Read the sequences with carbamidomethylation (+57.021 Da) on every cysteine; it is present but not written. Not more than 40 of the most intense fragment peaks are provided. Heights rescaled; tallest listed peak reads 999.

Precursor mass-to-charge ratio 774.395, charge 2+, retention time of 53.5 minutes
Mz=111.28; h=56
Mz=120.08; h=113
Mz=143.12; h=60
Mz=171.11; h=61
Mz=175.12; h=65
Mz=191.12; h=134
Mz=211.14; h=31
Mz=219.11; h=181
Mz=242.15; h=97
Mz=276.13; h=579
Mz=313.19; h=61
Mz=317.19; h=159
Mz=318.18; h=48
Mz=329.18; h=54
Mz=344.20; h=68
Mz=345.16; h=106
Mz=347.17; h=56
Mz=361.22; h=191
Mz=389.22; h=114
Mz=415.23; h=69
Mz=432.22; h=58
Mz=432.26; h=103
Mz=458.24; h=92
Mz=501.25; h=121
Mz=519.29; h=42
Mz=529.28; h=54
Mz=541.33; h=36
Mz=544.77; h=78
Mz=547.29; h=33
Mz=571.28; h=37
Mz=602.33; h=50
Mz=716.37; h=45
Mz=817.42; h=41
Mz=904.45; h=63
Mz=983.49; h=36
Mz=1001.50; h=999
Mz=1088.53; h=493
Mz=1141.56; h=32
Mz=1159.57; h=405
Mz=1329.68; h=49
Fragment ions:
120.08	immonium F
143.12	internal GL-CO
171.11	internal GL
175.12	y1
191.12	a2
219.11	b2
242.15	internal GLA
276.13	b3
317.19	y3
318.18	internal FGL
329.18	internal GLAS
361.22	a4
389.22	b4
432.22	y4
501.25	y10(2+)
519.29	a6
529.28	b6-H2O
544.77	y11(2+)
547.29	b6
571.28	y12-H2O(2+)
602.33	y6
716.37	y7
817.42	y8
904.45	y9
983.49	y10-H2O
1001.50	y10
1088.53	y11
1141.56	y12-H2O
1159.57	y12
1329.68	y14
Call: AFGLASPSTNGIDAAR
Confidence: very high
Modifications: none | Calculated monoisotopic mass: 1546.7740 Da | Matched intensity: 87% | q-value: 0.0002 | From protein: GH18 domain-containing protein (PLOB_00008821, A0ABN8QN64) | Taxon: Porites lobata | Residues the ladder does not order: A1-F2, G11-I12

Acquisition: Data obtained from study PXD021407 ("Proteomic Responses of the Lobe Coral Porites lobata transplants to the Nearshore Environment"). Sampled organism(s): Porites lobata. The sample: material: coral fragment; extract: host S9 post-mitochondrial protein fraction, tryptic digest. The peptides result from digestion with trypsin. Spectra from Q Exactive, fragmentation method HCD.